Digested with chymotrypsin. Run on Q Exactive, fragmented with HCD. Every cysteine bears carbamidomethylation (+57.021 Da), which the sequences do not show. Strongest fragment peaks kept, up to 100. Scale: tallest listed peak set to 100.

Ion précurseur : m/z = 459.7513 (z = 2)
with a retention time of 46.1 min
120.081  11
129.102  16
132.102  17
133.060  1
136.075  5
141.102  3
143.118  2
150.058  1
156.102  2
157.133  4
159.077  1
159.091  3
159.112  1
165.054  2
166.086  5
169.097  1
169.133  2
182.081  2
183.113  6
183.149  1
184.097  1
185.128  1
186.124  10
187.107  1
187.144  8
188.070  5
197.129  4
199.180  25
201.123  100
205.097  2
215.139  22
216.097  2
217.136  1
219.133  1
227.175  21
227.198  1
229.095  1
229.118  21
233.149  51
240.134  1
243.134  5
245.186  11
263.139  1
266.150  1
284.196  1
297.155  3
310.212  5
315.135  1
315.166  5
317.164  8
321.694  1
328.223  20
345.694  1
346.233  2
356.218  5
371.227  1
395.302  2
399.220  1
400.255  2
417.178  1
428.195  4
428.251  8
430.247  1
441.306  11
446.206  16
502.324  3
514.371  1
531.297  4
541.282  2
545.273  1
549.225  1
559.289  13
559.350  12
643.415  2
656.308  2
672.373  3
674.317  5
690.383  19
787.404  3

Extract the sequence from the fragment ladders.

For precursor m/z 459.7513 and charge 2+: neutral mass 917.488 Da.

From the C-terminus, the y series, with water plus one proton (19.018) as its origin:
y1 132.102: +113.084 = L/I
y2 245.186: +113.084 = L/I
y4 502.324: +257.138 = a mass that would fit E + K, or R + T
y5 559.350: +57.026 = G
y6 690.383: +131.033 = M
Taking the last y ion from MH+ leaves 228.11 = a mass that would fit D + L/I, or E + V, or M + P

Series: b; read from: N-terminus; start: a proton (1.007):
b2 229.118: +228.111 = a mass that would fit D + L/I, or E + V, or M + P
b4 417.178: +188.060 = a mass that would fit G + M, or S + T
b5 545.273: +128.095 = K
b6 674.317: +129.044 = E
b7 787.404: +113.087 = L/I
From the last b ion to the whole peptide (MH+, less water): 113.08 = L/I

Together the steps give (228.111 Da)MGKELL, with each open stretch written as its mass. L = Leu or Ile.

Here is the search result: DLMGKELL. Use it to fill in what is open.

DL accounts for the 228.111 gap (calc. 228.111).
Peptide mass: 917.489 Da (calculated).

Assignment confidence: very high
Identified fragments: 132.10 = y1; 245.19 = y2; 502.32 = y4; 559.35 = y5; 690.38 = y6; 345.69 = y6(2+); 229.12 = b2; 417.18 = b4; 545.27 = b5; 674.32 = b6; 787.40 = b7; 227.18 = y2-H2O; 356.22 = y3-H2O; 672.37 = y6-H2O; 656.31 = b6-H2O; 201.12 = a2; 297.16 = internal-GKE-H2O; 315.17 = internal-GKE; 317.16 = internal-MGK; 371.23 = internal-KEL; 428.25 = internal-GKEL; 430.25 = internal-LMGK; 446.21 = internal-MGKE